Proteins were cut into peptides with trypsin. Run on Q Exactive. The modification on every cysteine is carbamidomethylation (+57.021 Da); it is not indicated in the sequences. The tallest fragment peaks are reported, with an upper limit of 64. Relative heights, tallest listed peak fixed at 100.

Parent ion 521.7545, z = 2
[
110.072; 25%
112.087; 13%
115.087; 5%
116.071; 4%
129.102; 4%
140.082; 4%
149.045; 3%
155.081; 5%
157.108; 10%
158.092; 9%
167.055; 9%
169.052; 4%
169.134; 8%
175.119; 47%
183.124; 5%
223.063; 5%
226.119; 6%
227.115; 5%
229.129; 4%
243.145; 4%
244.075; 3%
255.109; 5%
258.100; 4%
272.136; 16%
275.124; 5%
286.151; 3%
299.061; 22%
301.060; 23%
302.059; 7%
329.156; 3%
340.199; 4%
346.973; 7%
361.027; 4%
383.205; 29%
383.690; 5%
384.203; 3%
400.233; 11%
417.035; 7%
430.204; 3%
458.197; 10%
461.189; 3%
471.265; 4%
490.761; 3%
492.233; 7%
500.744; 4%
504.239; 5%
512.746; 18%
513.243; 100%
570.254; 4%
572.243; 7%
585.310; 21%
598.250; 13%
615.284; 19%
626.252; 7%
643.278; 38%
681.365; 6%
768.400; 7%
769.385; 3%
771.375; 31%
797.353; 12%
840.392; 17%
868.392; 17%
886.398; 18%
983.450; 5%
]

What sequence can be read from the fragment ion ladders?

At charge 2+, a precursor m/z of 521.7545 gives a neutral mass of 1041.494 Da.

The y-ion series, read from the C-terminus, with a start of 19.018 (water plus a proton):
y1 175.119: +156.101 = R
y? 400.233: +225.114 = a gap that fits P + Q (order open)
y? 471.265: +71.032 = A
y? 585.310: +114.045 = a gap consistent with N, or G + G
y? 771.375: +186.065 = a gap that fits W, or A + D, or E + G (order open)
y? 886.398: +115.023 = D
Going from the last y ion to the whole peptide (MH+): 156.10 = R

Take a proton (1.007) as the start and read the b series from the N-terminus:
b2 272.136: +271.129 = a gap that fits D + R (order open)
b3 329.156: +57.020 = G
b4 458.197: +129.041 = E
b? 572.243: +114.046 = a gap consistent with N, or G + G
b? 643.278: +71.035 = A
b? 797.353: +154.075 = a gap that fits G + P (order open)
b? 868.392: +71.039 = A
What is left from the last b ion to MH+ less water: 156.10 = R

These singly charged ions give only part of the sequence: RDGE(114.046 Da)A(154.075 Da)AR.

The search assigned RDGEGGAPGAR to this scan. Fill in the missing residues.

Gap 114.046 -> GG (114.043)
Gap 154.075 -> PG (154.074)
Calculated mass 1041.495 Da; observed 1041.494 Da.

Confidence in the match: 99%
What each peak is: [(175.119, "y1+"), (400.233, "y4+"), (471.265, "y5+"), (585.310, "y7+"), (771.375, "y9+"), (886.398, "y10+"), (272.136, "b2+"), (329.156, "b3+"), (458.197, "b4+"), (572.243, "b6+"), (643.278, "b7+"), (797.353, "b9+"), (868.392, "b10+"), (157.108, "y1-H2O+"), (158.092, "y1-NH3+"), (229.129, "y2-NH3+"), (286.151, "y3-NH3+"), (383.205, "y4-NH3+"), (255.109, "b2-NH3+"), (626.252, "b7-NH3+"), (430.204, "a4+"), (615.284, "a7+"), (840.392, "a10+"), (512.746, "precursor-H2O++"), (513.243, "precursor-NH3++"), (155.081, "internal-PG"), (226.119, "internal-GAP"), (112.087, "Imm-R-NH3")]